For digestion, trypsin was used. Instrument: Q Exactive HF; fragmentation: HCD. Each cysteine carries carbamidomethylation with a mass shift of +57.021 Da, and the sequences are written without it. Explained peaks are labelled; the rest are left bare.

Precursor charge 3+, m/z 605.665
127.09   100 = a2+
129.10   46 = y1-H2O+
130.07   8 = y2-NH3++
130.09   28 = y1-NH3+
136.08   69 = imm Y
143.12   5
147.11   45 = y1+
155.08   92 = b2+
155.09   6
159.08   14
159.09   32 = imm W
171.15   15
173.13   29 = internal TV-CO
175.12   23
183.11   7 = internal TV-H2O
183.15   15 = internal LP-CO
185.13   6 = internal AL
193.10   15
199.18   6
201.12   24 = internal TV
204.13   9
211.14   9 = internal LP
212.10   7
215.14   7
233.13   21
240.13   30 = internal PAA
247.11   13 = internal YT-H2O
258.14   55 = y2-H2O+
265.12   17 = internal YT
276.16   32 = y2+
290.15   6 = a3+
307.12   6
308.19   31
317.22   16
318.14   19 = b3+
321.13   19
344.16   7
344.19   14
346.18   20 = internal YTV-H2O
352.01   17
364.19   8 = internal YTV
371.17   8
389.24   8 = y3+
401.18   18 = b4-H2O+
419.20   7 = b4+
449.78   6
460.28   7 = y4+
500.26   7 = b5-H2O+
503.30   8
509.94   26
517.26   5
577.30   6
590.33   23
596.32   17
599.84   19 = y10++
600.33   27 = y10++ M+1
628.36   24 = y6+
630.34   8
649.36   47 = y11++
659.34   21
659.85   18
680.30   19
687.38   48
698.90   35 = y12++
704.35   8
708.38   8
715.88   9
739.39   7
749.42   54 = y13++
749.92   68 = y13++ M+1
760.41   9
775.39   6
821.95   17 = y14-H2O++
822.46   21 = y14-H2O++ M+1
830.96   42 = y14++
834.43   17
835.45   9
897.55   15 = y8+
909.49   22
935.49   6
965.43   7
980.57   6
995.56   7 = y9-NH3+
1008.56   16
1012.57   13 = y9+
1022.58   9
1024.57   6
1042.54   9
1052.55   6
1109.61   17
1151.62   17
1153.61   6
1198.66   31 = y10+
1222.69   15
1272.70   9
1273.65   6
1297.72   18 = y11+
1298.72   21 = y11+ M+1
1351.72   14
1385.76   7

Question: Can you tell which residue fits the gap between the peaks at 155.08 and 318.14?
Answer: The separation is 163.06, consistent with tyrosine (Y) at residue mass 163.06.

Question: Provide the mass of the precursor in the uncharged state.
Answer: The calculation (m/z − 1.00728) × 3 returns 1813.973 Da.

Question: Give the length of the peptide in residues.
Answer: 16 residues.

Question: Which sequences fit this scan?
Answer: GPYTVVWDRLPAALEK
Certainty: confident, 99%

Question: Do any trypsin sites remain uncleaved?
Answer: 1 skipped, after R9.

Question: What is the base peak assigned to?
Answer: m/z 127.09 is labelled a2+, which refers to the first 2 residues (GP), charge 1+, minus CO.